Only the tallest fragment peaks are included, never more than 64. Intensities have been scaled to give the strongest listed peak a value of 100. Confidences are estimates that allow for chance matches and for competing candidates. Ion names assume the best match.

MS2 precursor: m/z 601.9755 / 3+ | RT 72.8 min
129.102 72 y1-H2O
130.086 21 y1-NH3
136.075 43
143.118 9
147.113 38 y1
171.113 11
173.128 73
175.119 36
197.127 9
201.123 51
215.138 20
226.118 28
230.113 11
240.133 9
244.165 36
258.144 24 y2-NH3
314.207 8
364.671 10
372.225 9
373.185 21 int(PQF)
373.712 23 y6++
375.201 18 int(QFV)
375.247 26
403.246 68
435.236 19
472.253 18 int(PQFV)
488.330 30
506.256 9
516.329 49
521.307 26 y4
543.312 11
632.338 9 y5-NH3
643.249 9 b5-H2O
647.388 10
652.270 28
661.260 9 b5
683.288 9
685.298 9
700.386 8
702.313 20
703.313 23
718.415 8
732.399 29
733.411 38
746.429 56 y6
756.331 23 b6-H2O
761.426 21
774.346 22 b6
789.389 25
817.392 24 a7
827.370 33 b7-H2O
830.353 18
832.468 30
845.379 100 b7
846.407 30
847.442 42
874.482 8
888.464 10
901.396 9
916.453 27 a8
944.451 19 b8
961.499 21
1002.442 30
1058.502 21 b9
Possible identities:
1) EMDREIAVNPQFVQK (near certain, 99%)
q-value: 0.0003; From protein: COP9 signalosome complex subunit 3 (MEDL_18929, A0A8S3R702); Residues: 628-642; Protein's organism: Mytilus edulis

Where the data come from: Material from Mytilus edulis was analysed. The study tests how isolated mitochondria of the blue mussel respond to acute hypoxia-reoxygenation stress (10 min anoxia then 15 min reoxygenation) compared with normoxic controls. Enriched mitochondrial phosphoproteins were analysed by label-free LC-MS/MS in five biological replicates per condition. Sample details: material: digestive gland mitochondria; extract: phosphoprotein enrichment; treatment: hypoxia-reoxygenation (10 min anoxia, 15 min reoxygenation). Protease used: trypsin. Instrument: Q Exactive.